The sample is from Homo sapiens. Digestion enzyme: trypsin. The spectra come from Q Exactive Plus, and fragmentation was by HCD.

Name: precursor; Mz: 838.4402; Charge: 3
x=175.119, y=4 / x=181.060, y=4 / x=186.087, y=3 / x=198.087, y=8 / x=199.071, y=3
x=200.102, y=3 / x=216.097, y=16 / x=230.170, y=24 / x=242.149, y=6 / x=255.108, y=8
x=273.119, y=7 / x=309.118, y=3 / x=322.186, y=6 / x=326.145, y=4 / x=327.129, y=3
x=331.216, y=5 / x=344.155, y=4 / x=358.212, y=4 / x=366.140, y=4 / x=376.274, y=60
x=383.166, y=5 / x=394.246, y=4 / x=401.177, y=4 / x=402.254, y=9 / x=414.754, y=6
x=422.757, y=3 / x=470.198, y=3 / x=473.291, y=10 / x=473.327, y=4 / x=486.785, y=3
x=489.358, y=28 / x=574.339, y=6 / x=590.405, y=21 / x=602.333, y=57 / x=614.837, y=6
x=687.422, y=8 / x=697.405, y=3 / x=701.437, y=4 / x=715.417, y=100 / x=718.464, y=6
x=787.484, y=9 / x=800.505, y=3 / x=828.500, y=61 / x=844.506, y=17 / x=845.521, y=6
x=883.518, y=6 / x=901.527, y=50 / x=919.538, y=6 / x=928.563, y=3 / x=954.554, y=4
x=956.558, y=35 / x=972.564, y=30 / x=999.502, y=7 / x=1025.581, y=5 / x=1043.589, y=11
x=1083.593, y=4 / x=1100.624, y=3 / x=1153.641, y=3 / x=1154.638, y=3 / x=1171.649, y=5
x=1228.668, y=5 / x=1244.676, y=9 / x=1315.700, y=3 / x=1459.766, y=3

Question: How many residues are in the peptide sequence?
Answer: 20 residues long.

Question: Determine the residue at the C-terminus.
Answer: K, lysine.

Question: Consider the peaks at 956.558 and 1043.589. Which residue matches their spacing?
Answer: The gap is 87.031, which matches serine (S), residue mass 87.032.

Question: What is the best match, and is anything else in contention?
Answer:
1. [TMT6plex]-TAAELLQSQGSQAGGS[Phospho]QTLK[TMT6plex], 99%

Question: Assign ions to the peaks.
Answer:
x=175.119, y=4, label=unassigned / x=181.060, y=4, label=unassigned / x=186.087, y=3, label=internal QG / x=198.087, y=8, label=internal QS-H2O / x=199.071, y=3, label=unassigned
x=200.102, y=3, label=internal QA / x=216.097, y=16, label=internal QS / x=230.170, y=24, label=intact tag / x=242.149, y=6, label=internal LQ / x=255.108, y=8, label=internal SQG-H2O
x=273.119, y=7, label=internal SQG / x=309.118, y=3, label=unassigned / x=322.186, y=6, label=unassigned / x=326.145, y=4, label=internal QSQ-H2O / x=327.129, y=3, label=unassigned
x=331.216, y=5, label=b1 / x=344.155, y=4, label=internal QSQ / x=358.212, y=4, label=unassigned / x=366.140, y=4, label=unassigned / x=376.274, y=60, label=y1
x=383.166, y=5, label=unassigned / x=394.246, y=4, label=y5-H3PO4++ / x=401.177, y=4, label=internal QSQG / x=402.254, y=9, label=b2 / x=414.754, y=6, label=unassigned
x=422.757, y=3, label=y6-H3PO4++ / x=470.198, y=3, label=unassigned / x=473.291, y=10, label=b3 / x=473.327, y=4, label=unassigned / x=486.785, y=3, label=y8-H3PO4++
x=489.358, y=28, label=y2 / x=574.339, y=6, label=a4 / x=590.405, y=21, label=y3 / x=602.333, y=57, label=b4 / x=614.837, y=6, label=unassigned
x=687.422, y=8, label=a5 / x=697.405, y=3, label=b5-H2O / x=701.437, y=4, label=y4-NH3 / x=715.417, y=100, label=b5 / x=718.464, y=6, label=y4
x=787.484, y=9, label=y5-H3PO4 / x=800.505, y=3, label=a6 / x=828.500, y=61, label=b6 / x=844.506, y=17, label=y6-H3PO4 / x=845.521, y=6, label=unassigned
x=883.518, y=6, label=unassigned / x=901.527, y=50, label=y7-H3PO4 / x=919.538, y=6, label=unassigned / x=928.563, y=3, label=a7 / x=954.554, y=4, label=unassigned
x=956.558, y=35, label=b7 / x=972.564, y=30, label=y8-H3PO4 / x=999.502, y=7, label=y7 / x=1025.581, y=5, label=b8-H2O / x=1043.589, y=11, label=b8
x=1083.593, y=4, label=unassigned / x=1100.624, y=3, label=y9-H3PO4 / x=1153.641, y=3, label=b9-H2O / x=1154.638, y=3, label=b9-H2O M+1 / x=1171.649, y=5, label=b9
x=1228.668, y=5, label=b10 / x=1244.676, y=9, label=y11-H3PO4 / x=1315.700, y=3, label=b11 / x=1459.766, y=3, label=y13-H3PO4